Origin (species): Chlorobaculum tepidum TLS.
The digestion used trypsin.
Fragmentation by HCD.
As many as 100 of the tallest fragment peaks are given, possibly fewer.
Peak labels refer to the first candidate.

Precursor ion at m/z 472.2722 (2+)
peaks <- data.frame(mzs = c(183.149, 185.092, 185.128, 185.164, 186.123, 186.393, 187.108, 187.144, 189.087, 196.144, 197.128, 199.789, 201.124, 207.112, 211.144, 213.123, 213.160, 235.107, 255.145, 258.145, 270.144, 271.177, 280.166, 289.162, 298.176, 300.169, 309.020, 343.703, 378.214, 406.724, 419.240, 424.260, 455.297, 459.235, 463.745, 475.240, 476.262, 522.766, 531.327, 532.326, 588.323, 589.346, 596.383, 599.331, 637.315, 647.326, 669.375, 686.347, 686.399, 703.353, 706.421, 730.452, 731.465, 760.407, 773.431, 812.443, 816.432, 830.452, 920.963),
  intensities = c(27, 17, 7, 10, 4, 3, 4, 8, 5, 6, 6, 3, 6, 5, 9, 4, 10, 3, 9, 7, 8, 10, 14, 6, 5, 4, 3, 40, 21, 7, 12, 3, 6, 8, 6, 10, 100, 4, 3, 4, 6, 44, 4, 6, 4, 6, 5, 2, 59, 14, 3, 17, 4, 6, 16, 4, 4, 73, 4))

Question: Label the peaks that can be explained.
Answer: 419.240 [y3 +PFR]; 476.262 [y4 +G]; 589.346 [y5 +I]; 686.399 [y6 +P]; 343.703 [y6 2+]; 773.431 [y7 +S]; 830.452 [y8 +G]; 258.145 [b3 +IGS]; 459.235 [y4-NH3]; 669.375 [y6-NH3]; 378.214 [y7-H2O 2+]; 812.443 [y8-H2O]; 406.724 [y8-H2O 2+]; 183.149 [internal PI-CO]; 185.092 [internal SP]; 211.144 [internal PI]; 280.166 [internal SPI-H2O]; 298.176 [internal SPI]

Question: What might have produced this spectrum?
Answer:
1. IGSPIGPFR, 99%

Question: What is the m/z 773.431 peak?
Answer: At m/z 773.431: y7, corresponding to the last 7 residues (SPIGPFR), charge 1+.

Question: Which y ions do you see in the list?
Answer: y3, y4, y5, y6, y7 and y8.

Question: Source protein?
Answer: POTRA domain-containing protein (CT1669, Q8KBW3), residues 699 to 707.